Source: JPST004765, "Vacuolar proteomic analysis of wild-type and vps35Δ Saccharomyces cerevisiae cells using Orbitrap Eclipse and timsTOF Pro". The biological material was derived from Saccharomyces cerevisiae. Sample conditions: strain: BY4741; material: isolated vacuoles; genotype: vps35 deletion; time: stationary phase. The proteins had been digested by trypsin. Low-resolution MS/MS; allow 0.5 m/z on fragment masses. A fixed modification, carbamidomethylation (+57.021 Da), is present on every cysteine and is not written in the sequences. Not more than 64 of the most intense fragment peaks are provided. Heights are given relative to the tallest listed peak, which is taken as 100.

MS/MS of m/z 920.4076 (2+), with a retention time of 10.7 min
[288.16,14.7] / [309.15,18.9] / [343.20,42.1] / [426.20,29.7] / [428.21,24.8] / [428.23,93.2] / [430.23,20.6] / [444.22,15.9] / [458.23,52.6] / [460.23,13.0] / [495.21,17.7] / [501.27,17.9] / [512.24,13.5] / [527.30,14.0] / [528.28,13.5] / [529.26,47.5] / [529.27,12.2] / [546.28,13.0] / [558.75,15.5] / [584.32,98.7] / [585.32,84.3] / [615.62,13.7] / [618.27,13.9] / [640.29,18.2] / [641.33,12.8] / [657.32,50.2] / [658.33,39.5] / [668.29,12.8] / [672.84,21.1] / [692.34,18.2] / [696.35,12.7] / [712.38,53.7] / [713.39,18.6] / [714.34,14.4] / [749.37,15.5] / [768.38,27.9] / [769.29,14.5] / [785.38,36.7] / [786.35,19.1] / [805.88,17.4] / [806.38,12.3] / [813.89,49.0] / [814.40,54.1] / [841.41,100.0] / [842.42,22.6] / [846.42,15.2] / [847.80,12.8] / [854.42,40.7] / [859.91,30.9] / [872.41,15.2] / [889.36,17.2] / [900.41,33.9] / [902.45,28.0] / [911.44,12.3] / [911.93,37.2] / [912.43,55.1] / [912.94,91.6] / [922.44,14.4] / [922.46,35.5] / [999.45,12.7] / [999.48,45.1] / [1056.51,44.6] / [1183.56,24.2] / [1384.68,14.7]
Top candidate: NVEDAQQDVEQGVGHTN
Match probability: 99%
PTMs: none
Mass error: -1.3 ppm
Matched intensity: 53%
Backbone bonds with an ion: 12 of 16
Source protein: Protein SSO2 (SSO2, P39926)
Protein positions: 238-254
Taxon: Saccharomyces cerevisiae
Observed mass: 1838.801 Da
Specificity: one end was not made by the enzyme
What each peak is: 428.23: y4; 527.30: y5; 584.32: y6; 712.38: y7; 841.41: y8; 1183.56: y11; 749.37: y14^2; 813.89: y15^2; 343.20: b3; 458.23: b4; 529.26: b5; 657.32: b6; 785.38: b7; 900.41: b8; 999.48: b9; 922.44: y9-H2O; 512.24: b5-NH3; 640.29: b6-NH3; 768.38: b7-NH3; 430.23: a4; 501.27: a5; 872.41: a8; 1384.68: a13; 854.42: b16^2 or y16-H2O^2; 911.44: prec-H2O^2; 713.39: y7 iso1; 769.29: b7-NH3 iso1; 786.35: b7 iso1; 842.42: y8 iso1